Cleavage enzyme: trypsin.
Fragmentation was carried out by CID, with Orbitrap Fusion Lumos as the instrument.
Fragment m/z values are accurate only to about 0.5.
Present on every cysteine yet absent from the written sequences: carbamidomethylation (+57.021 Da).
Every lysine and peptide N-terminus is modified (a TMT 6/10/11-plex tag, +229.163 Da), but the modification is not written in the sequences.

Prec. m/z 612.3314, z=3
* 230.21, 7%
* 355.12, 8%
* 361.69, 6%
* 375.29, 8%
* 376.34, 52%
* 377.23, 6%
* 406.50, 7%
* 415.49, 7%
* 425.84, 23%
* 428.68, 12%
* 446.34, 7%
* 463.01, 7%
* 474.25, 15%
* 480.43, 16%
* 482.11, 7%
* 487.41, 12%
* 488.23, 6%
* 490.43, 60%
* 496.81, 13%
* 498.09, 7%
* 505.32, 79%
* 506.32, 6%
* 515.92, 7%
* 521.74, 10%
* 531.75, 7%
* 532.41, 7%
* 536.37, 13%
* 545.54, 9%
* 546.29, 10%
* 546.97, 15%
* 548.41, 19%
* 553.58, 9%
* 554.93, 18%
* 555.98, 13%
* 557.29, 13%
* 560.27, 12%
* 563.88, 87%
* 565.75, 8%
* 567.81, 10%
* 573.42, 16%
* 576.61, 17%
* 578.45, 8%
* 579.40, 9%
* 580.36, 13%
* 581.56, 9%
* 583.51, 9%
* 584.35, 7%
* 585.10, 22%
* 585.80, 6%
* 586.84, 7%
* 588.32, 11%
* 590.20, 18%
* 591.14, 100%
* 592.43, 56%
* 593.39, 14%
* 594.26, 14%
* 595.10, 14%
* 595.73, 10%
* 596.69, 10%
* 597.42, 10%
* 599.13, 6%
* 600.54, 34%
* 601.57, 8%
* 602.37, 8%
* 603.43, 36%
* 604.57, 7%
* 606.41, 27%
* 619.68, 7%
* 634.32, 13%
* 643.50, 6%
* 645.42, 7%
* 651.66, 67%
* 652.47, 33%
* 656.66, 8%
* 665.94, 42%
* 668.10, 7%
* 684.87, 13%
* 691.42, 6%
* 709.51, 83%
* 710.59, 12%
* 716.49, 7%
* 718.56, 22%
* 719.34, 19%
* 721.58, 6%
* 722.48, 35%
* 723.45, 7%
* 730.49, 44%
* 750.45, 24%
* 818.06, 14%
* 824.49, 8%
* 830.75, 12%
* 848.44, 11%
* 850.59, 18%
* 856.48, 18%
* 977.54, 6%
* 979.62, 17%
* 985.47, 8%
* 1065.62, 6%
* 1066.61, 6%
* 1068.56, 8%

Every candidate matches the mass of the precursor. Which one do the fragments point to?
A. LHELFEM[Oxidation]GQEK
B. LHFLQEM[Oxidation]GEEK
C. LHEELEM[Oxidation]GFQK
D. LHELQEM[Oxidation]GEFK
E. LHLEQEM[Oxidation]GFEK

Answer: E
Ion types: b and y; matched: 10 for A, 10 for B, 11 for C, 19 for D and 21 for E.

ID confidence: very high, 99%
What each peak is:
b7++ 563.88
y4 709.51
y2 505.32
b6++ 490.43
b8++ 592.43
y1 376.34
b10++ 730.49
b9++ 665.94
b4 722.48
y3 652.47
p-H2O+++ 606.41
b5++ 425.84
b5 850.59
y5 856.48
b6 979.62
b2 480.43
y7++ 557.29
y4 13C 710.59
y5++ 428.68
b8-H2O++ 583.51
y6 985.47
b4 13C 723.45
y4-H2O 691.42
y2 13C 506.32
y1 13C 377.23